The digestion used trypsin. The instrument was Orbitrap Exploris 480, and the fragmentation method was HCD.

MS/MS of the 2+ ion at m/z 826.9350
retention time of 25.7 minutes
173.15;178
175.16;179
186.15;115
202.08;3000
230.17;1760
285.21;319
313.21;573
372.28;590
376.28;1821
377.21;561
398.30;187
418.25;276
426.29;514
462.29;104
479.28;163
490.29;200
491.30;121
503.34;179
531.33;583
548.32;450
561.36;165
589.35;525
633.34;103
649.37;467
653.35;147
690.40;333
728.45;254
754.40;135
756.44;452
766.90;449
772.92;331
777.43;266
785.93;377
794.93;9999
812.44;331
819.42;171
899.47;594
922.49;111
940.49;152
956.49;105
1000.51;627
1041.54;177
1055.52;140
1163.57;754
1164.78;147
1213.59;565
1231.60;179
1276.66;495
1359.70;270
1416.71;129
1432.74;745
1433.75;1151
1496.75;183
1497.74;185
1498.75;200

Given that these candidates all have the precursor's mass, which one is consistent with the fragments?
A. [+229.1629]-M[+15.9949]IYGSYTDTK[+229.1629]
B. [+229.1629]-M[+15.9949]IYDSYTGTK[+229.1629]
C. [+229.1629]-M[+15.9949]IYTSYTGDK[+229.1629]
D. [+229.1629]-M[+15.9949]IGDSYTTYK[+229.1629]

Answer: C, [+229.1629]-M[+15.9949]IYTSYTGDK[+229.1629].

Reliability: 99%
Marked peaks:
y1+: 376.28
y2+: 491.30
y3+: 548.32
y4+: 649.37
y5+: 812.44
y6+: 899.47
y7+: 1000.51
y8+: 1163.57
y9+: 1276.66
b1+: 377.21
b2+: 490.29
b3+: 653.35
b4+: 754.40
b2-CH4SO+: 426.29
b3-CH4SO+: 589.35
b4-CH4SO+: 690.40
b5-CH4SO+: 777.43
b6-CH4SO+: 940.49
b7-CH4SO+: 1041.54
b9-CH4SO+: 1213.59
a2+: 462.29
prec-CH4SO++: 794.93
whole tag: 230.17